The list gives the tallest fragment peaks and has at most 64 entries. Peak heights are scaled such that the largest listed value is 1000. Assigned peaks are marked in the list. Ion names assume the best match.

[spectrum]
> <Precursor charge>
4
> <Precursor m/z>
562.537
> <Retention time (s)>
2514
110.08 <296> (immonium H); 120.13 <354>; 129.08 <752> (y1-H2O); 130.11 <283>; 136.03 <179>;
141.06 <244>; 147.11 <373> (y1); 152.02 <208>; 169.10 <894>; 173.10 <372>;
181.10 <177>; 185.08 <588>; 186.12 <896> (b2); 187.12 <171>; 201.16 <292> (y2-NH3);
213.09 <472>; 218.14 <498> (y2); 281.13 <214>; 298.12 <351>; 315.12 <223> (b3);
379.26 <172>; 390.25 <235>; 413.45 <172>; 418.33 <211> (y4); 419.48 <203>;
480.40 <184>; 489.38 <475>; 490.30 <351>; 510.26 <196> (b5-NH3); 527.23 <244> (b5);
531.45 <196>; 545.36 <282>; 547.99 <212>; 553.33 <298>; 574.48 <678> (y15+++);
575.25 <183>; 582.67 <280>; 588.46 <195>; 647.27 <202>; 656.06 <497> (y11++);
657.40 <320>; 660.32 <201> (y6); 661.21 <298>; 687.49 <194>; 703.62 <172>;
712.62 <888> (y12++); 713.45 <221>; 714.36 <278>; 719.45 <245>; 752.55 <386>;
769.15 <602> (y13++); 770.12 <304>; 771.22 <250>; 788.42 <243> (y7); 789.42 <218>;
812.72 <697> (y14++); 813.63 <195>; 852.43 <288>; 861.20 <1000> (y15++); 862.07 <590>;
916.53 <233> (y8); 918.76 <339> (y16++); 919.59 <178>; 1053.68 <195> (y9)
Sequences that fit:
1. GQEPDPSLLEQHKQLEAEAK (prob. 99%)
Chemical formula: C96H155N27O35 | Calculated monoisotopic mass: 2246.1179 Da | Explained intensity: 44% | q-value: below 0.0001 | From protein: Pre-B-cell leukemia transcription factor-interacting protein 1 (Pbxip1, Q3TVI8) | Protein positions: 373-392 | Organism: Mus musculus

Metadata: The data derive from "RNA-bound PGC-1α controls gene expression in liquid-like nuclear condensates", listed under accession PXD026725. The sample comes from Mus musculus. Digested with trypsin. Fragment masses are of low resolution, good to about 0.5 m/z.